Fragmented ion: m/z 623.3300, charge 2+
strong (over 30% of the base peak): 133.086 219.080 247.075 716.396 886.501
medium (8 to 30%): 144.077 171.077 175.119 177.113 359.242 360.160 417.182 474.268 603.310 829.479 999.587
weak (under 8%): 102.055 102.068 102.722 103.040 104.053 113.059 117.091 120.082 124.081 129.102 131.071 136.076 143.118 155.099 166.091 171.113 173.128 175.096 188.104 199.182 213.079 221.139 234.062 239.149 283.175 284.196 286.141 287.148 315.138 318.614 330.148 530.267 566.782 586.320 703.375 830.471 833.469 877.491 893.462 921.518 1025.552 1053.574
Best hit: DMIGILEDAIR
ID confidence: secure, 99%
Mods: none; Elemental formula: C53H92N14O18S; Protein: RuBisCO large subunit-binding protein subunit beta, chloroplastic (AXG93_3040s1370, A0A176VZV5); Protein's organism: Marchantia polymorpha; Neutral mass: 1244.645 Da; Order taken from the database: D1-M2, A9-I10
Peaks accounted for: 175.119 -> y1 +R | 359.242 -> y3 +AI | 474.268 -> y4 +D | 603.310 -> y5 +E | 716.396 -> y6 +L | 829.479 -> y7 +I | 886.501 -> y8 +G | 999.587 -> y9 +I | 247.075 -> b2 +DM | 360.160 -> b3 +I | 417.182 -> b4 +G | 530.267 -> b5 +I | 219.080 -> a2 | 143.118 -> int. IG-28 | 171.113 -> int. IG | 284.196 -> int. IGI | 102.055 -> imm E | 104.053 -> imm M

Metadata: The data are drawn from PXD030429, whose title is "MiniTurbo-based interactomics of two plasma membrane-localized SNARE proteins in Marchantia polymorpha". The sample material stems from Marchantia polymorpha. Streptavidin or Myc-Trap pulldown, on-bead trypsin digestion, stage-tip desalting; nanoLC C18 (EASY-nLC) coupled to Q Exactive (Plus), DDA Top10/Top15 HCD. The enzyme used for digestion was trypsin. The instrument was Q Exactive, and the fragmentation method was HCD.